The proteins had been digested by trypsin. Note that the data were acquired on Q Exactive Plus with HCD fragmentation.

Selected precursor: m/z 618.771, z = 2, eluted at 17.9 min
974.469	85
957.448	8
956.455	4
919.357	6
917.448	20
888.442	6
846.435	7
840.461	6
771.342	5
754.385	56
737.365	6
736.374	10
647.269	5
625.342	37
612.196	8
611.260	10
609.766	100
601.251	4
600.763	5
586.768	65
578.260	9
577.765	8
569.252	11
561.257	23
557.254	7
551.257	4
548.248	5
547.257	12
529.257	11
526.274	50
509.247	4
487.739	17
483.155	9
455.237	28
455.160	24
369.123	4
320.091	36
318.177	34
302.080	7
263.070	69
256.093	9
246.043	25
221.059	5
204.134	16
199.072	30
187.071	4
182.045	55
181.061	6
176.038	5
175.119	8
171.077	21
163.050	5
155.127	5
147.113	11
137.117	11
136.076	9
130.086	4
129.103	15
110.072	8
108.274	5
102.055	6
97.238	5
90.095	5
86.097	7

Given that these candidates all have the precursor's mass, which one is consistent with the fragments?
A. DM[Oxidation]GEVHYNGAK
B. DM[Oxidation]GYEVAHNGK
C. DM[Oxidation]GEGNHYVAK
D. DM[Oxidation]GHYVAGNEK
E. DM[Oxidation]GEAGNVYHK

B
Series b and y, matched ions: 7 for A, 16 for B, 7 for C, 7 for D and 7 for E.

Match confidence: firm, 99%
Peak assignments: parent-18^2 at 609.77, y9 at 974.47, b2 at 263.07, parent-64^2 at 586.77, y7 at 754.39, y5 at 526.27, y6 at 625.34, b3 at 320.09, y3 at 318.18, b2-64 at 199.07, y4 at 455.24, a4 at 455.16, y10^2 at 561.26, y8 at 917.45, y9^2 at 487.74, y2 at 204.13, y1-18 at 129.10, y10-64^2 at 529.26, y1 at 147.11, y7-18 at 736.37, b4 at 483.16, immonium Y at 136.08, b3-64 at 256.09, y9-17 at 957.45, immonium H at 110.07, b5 at 612.20, b3-18 at 302.08, y7-17 at 737.37, b8 at 919.36, immonium E at 102.06, b6-64 at 647.27, y1-17 at 130.09, y9-18 at 956.46, y5-17 at 509.25